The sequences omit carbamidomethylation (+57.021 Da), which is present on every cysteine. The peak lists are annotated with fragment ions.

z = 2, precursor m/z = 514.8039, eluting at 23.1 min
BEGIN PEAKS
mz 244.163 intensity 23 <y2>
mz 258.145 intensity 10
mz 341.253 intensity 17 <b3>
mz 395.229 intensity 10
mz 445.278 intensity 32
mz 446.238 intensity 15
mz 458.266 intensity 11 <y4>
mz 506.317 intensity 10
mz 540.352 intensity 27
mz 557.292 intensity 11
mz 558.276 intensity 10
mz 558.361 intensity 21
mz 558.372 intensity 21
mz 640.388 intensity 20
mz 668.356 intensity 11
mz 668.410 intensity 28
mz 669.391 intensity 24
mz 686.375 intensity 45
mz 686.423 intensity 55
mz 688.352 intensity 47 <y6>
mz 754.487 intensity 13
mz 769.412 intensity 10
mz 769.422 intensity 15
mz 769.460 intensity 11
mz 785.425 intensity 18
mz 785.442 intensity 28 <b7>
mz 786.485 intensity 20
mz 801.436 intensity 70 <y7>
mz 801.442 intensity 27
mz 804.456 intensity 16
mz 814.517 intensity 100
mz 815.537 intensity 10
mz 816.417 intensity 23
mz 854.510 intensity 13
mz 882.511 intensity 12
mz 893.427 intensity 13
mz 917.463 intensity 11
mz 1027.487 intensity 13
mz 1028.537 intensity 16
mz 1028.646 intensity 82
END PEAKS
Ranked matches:
* VKLTEVN[Deamidated]PK | highly likely, 85%
* VKLTEN[Deamidated]VPK | less likely, 5%
These differ by one swap of neighbours.
Modifications: deamidation on N7; Monoisotopic mass: 1027.5914 Da; Share of listed intensity explained: 20%; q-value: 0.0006; Precursor neutral mass: 1027.593 Da

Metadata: This sample is of Chryseobacterium nematophagum origin. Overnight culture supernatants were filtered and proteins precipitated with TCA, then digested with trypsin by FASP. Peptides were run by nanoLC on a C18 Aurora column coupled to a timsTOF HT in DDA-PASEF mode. Proteolysis was carried out with trypsin. Instrument of acquisition: timsTOF HT.